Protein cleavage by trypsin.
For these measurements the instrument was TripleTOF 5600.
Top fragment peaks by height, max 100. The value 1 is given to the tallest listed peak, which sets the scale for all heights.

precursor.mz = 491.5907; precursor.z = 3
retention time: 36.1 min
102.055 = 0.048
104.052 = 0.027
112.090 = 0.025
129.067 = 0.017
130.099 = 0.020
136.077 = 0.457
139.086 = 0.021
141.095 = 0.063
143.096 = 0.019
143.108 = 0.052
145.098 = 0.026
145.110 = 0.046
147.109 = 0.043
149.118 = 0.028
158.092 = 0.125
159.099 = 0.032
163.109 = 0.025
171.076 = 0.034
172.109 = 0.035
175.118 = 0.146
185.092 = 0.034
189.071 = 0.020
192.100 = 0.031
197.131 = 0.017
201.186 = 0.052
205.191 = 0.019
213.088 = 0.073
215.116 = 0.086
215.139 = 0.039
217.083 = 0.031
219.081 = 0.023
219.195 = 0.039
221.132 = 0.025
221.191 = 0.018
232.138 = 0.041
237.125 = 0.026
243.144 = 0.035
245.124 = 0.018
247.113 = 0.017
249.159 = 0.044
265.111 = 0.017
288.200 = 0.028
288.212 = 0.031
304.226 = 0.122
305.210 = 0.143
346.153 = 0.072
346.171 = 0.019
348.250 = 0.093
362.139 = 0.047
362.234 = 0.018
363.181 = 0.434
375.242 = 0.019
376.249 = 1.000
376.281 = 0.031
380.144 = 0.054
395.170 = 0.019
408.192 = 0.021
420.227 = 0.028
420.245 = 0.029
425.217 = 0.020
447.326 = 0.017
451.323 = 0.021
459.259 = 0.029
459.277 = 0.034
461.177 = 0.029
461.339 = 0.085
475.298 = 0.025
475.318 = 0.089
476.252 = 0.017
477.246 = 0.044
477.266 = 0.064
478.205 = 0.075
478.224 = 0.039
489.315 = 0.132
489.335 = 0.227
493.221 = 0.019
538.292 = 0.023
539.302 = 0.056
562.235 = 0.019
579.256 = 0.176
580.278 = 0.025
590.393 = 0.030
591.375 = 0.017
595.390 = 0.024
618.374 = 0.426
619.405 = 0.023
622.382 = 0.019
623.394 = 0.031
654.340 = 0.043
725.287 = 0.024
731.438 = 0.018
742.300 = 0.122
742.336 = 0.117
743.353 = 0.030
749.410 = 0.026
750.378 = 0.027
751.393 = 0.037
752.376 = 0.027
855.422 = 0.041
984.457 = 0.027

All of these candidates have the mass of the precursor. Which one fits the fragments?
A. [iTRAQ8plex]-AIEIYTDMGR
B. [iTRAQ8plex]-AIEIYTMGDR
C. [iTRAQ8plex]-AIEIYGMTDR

[iTRAQ8plex]-AIEIYTDMGR, labeled A.

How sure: 0.99
Ion assignments: 376.25 b1 | 136.08 imm Y | 363.18 y3 | 618.37 b3 | 489.34 b2 | 579.26 y5 | 175.12 y1 | 305.21 tag ion | 158.09 y1-NH3 | 348.25 a1 | 215.12 y2-NH3 | 461.34 a2 | 478.21 y4 | 346.15 y3-NH3 | 380.14 int YTD | 102.06 imm E | 232.14 y2 | 217.08 int TD | 590.39 a3 | 461.18 y4-NH3 | 104.05 imm M | 984.46 y8 | 725.29 y6-NH3 | 189.07 int MG | 562.24 y5-NH3